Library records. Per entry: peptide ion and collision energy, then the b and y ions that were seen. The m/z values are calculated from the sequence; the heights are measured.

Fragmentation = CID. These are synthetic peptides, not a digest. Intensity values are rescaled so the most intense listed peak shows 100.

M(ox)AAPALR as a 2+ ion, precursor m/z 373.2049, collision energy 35
175.119; 2 [y1] / 219.080; 51 [b2] / 228.650; 8 [y4^2] / 264.169; 1 [y5^2] / 288.203; 1 [y2] / 290.117; 34 [b3] / 299.687; 1 [y6^2] / 359.240; 1 [y3] /
387.170; 1 [b4] / 456.293; 100 [y4] / 458.207; 1 [b5] / 527.330; 38 [y5] / 571.291; 1 [b6] / 598.367; 5 [y6]

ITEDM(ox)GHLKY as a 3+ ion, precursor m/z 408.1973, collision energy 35
182.081; 6 [y1] / 212.134; 1 [y3^2] / 215.139; 15 [b2] / 280.663; 1 [y4^2] / 309.174; 1 [y5^2] / 310.176; 4 [y2] / 344.182; 1 [b3] / 382.692; 8 [y6^2] /
400.666; 1 [b7^2] / 423.260; 3 [y3] / 440.205; 6 [y7^2] / 457.208; 1 [b8^2] / 459.209; 2 [b4] / 504.726; 100 [y8^2] / 521.255; 11 [b9^2] / 555.250; 89 [y9^2] /
560.319; 29 [y4] / 606.244; 1 [b5] / 617.341; 1 [y5] / 663.265; 1 [b6] / 764.376; 1 [y6] / 800.324; 1 [b7] / 879.403; 1 [y7] / 913.408; 1 [b8]

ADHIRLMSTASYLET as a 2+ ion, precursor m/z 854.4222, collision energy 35
249.108; 1 [y2] / 324.130; 2 [b3] / 362.192; 1 [y3] / 419.224; 1 [b7^2] / 437.214; 1 [b4] / 513.263; 1 [b9^2] / 525.255; 2 [y4] / 548.782; 3 [b10^2] /
592.298; 8 [b11^2] / 593.315; 3 [b5] / 612.288; 2 [y5] / 636.319; 2 [y11^2] / 673.830; 10 [b12^2] / 683.325; 4 [y6] / 692.861; 1 [y12^2] / 706.399; 4 [b6] /
730.372; 48 [b13^2] / 761.390; 9 [y13^2] / 784.372; 3 [y7] / 794.893; 100 [b14^2] / 837.440; 23 [b7] / 871.404; 2 [y8] / 924.472; 3 [b8] / 1002.445; 1 [y9] /
1025.520; 7 [b9] / 1096.557; 13 [b10] / 1115.529; 1 [y10] / 1183.589; 6 [b11] / 1271.630; 3 [y11] / 1346.652; 11 [b12] / 1384.714; 1 [y12] / 1459.736; 5 [b13]